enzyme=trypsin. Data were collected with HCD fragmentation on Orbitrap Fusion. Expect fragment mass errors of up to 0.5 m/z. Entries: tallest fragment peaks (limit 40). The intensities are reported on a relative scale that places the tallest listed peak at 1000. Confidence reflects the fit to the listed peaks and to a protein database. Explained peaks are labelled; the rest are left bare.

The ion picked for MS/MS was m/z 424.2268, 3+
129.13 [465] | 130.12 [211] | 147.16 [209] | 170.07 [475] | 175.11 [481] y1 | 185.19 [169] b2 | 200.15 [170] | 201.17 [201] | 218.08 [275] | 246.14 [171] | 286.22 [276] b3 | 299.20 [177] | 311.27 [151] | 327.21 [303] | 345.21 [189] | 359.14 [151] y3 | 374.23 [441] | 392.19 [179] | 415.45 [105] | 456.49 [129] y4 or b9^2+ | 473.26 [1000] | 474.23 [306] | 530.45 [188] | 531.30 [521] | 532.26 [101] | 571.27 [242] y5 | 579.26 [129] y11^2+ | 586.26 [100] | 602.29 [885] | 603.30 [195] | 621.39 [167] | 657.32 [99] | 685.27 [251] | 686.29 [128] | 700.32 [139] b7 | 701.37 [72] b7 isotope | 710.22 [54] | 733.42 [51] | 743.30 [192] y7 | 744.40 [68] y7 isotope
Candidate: LATIEGDDPALR (confident)
Precursor mass error: +1.6 ppm
Protein: PH and SEC7 domain-containing protein 2 (Psd2, Q6P1I6)
Protein's organism: Mus musculus
Measured neutral mass: 1269.659 Da
Order not fixed by the main ion series: I4-E5, G6-D7, D8-P9, A10-L11